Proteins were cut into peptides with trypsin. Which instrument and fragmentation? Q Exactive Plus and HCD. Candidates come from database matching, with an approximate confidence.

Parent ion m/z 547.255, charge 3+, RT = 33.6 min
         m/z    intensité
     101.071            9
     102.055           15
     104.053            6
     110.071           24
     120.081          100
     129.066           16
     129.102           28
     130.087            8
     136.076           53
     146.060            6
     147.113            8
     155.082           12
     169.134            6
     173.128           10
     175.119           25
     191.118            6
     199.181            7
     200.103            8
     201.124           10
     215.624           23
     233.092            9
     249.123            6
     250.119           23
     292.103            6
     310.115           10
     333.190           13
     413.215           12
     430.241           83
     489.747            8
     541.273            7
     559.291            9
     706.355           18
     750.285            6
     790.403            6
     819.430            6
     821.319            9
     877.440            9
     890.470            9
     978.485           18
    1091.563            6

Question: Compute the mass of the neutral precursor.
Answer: That works out to 1638.743 Da: (m/z − 1.00728) × 3.

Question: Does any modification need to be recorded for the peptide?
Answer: Modifications to report: none.

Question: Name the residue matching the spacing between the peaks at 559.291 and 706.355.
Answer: Subtraction gives 147.064, which matches the residue mass of phenylalanine (F) (147.068).

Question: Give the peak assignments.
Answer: y1 +R = 175.119, y3 +GT = 333.190, y4 +P = 430.241, y4^2+ = 215.624, y5 +E = 559.291, y6 +F = 706.355, y7 +I = 819.430, y8 +A = 890.470, b6 = 750.285, b7 +A = 821.319, y4-17 = 413.215, y5-18 = 541.273, a2 = 250.119, internal-PG = 155.082, internal-GDH = 310.115, imm E = 102.055, imm H = 110.071, imm F = 120.081, imm Y = 136.076

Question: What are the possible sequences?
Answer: NYGDHYAIFEPGTR
Confidence in the match: firm

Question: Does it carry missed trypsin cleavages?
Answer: No.

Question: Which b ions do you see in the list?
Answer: b6 and b7.

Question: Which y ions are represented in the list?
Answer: y1, y3, y4, y5, y6, y7 and y8.